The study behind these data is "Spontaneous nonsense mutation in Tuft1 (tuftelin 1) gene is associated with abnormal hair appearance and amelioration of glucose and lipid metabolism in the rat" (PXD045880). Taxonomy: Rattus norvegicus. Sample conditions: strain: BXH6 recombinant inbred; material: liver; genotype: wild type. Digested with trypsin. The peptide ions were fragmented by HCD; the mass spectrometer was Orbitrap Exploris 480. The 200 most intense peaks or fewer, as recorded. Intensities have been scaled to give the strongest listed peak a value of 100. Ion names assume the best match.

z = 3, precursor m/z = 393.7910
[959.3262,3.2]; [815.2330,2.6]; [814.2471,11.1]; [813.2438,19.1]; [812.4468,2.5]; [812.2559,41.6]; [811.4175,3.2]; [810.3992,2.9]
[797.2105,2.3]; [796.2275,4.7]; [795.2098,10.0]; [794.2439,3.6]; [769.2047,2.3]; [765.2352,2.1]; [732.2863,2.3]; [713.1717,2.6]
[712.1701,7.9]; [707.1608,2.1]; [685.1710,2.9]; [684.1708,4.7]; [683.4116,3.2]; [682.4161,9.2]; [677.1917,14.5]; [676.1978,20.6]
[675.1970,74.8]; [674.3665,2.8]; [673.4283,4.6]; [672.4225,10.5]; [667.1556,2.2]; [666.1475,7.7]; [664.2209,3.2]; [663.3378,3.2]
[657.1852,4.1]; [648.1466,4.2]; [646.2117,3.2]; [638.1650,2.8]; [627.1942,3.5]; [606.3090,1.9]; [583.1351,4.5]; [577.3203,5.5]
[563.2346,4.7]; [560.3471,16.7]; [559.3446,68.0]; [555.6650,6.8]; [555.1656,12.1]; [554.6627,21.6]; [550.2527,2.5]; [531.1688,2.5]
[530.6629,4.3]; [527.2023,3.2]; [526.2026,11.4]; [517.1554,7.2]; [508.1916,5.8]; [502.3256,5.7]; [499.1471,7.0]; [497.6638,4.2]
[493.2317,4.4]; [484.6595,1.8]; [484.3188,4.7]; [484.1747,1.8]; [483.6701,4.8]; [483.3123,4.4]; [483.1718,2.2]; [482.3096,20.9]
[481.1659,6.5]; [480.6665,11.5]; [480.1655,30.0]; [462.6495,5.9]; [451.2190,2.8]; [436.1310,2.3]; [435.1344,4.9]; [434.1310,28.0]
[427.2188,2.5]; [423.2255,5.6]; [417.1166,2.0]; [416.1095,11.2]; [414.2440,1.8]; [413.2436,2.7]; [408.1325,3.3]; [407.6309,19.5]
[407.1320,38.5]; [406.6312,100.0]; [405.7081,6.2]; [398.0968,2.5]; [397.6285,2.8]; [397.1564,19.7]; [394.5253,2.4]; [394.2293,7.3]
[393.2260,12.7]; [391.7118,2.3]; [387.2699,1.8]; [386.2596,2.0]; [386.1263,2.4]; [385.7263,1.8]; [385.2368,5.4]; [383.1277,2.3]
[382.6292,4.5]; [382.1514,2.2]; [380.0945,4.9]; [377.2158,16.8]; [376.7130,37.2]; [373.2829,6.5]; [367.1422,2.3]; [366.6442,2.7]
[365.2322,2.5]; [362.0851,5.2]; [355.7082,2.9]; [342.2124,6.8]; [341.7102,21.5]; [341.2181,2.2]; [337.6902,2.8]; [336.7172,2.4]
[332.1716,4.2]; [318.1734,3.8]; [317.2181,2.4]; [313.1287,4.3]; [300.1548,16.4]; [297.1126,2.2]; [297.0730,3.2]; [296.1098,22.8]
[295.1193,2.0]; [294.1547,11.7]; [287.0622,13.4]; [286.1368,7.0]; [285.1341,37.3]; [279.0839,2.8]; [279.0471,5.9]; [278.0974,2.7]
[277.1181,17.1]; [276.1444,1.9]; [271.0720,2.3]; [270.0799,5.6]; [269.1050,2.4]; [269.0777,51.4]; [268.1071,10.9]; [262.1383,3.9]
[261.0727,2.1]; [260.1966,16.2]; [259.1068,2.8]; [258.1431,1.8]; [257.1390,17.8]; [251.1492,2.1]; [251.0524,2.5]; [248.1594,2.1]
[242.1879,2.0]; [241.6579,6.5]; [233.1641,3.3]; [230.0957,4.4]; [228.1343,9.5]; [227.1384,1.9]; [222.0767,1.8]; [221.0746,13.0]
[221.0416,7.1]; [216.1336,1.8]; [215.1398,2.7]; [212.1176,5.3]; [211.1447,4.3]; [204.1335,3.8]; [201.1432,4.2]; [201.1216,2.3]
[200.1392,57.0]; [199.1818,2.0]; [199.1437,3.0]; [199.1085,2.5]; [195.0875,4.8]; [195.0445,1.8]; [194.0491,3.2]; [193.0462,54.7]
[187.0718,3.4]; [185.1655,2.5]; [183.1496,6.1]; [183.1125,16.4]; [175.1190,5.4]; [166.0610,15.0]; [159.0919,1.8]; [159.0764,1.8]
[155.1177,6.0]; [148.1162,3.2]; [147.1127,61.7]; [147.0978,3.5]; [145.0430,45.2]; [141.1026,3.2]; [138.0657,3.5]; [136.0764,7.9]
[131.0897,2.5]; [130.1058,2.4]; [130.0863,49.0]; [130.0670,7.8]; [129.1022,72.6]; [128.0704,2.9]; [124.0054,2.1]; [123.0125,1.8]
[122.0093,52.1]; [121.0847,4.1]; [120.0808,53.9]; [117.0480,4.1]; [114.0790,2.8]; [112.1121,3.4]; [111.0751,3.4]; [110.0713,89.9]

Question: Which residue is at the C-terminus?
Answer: Lysine, symbol K.

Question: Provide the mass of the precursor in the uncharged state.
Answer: The neutral mass is 1178.351 Da, from (m/z − 1.00728) × 3.

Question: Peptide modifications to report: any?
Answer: Yes, list methylthio (MMTS) blocking on C2, methylthio (MMTS) blocking on C5 and methylthio (MMTS) blocking on C8.

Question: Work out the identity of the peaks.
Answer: y1 +K = 147.1127, y2 +C(mmts) = 296.1098, y3 +T = 397.1564, y4 +E = 526.2026, y5 +C(mmts) = 675.1970, y6 +H = 812.2559, y6++ = 406.6312, y7 +F = 959.3262, y7++ = 480.1655, y8++ +C(mmts) = 554.6627, b2 +AC(mmts) = 221.0416, y1-H2O = 129.1022, y1-NH3 = 130.0863, y2-H2O = 278.0974, y2-NH3 = 279.0839, y4-H2O = 508.1916, y5-H2O = 657.1852, y6-H2O = 794.2439, y6-H2O++ = 397.6285, a2 = 193.0462, int(C(mmts)ET-H2O) = 362.0851, int(C(mmts)ET) = 380.0945, int(C(mmts)FH) = 434.1310, int(HC(mmts)ET) = 517.1554, imm H = 110.0713, imm F = 120.0808, imm H isotope = 111.0751, imm F isotope = 121.0847, y1-H2O isotope = 130.1058, y1-NH3 isotope = 131.0897, y1 isotope = 148.1162, a2 isotope = 194.0491, y2 isotope = 297.1126, y6++ isotope = 407.1320, y6++ 2nd isotope = 407.6309, y6++ 3rd isotope = 408.1325, int(C(mmts)FH) isotope = 435.1344, y7++ isotope = 480.6665, y7++ 2nd isotope = 481.1659, y4 isotope = 527.2023, y8++ isotope = 555.1656, y8++ 2nd isotope = 555.6650, y5 isotope = 676.1978

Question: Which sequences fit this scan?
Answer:
#1 AC(mmts)FHC(mmts)ETC(mmts)K: 99%

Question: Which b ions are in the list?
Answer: b2.

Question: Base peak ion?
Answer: Assignment for m/z 406.6312: y6++, i.e. the last 6 residues (HCETCK), charge 2+.

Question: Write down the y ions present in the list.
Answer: y1, y2, y3, y4, y5, y6, y7 and y8.

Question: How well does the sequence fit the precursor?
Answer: Calculated m/z 393.7909 implies an error of +0.2 ppm.